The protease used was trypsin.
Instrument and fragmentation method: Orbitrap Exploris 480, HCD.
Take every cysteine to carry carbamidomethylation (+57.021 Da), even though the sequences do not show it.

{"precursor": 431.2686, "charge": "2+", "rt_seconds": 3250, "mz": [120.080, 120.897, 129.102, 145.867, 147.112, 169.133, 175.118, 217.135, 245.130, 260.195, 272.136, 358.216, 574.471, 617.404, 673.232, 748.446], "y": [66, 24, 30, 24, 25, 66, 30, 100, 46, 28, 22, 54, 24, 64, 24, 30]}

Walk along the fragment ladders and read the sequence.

The precursor ion at m/z 431.2686 carries charge 2+, so its neutral mass is 860.523 Da.

y series, C-terminal end first, starting from the mass of water plus a proton (19.018):
y1 147.112: +128.094 = K
y2 260.195: +113.083 = L/I
y(n) 617.404: +357.209 = unidentified residues
y(n) 748.446: +131.042 = M
The last y ion falls 113.08 short of MH+, which corresponds to L/I

Reading from the N-terminal end, the b series starts at a proton (1.007):
b2 245.130: +244.123 = a gap (could be F + P, or L/I + M, in either order)
b3 358.216: +113.086 = L/I

From b 358.216, y 260.195 and the neutral mass: 244.13 = a gap (could be F + P, or L/I + M, in either order)

Putting the steps together: LML[244.13 Da]LK. This is not a full sequence. Each L may be isoleucine.

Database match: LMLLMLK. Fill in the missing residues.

LM accounts for the 244.13 gap (calc. 244.125).
Total: 860.523 Da calculated, 860.523 Da from the precursor.

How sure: fairly high, 95%
Labelled peaks: y1-H2O (129.102), y1 (147.112), a2 (217.135), b2 (245.130), y2 (260.195), b3 (358.216), y5 (617.404), y6 (748.446)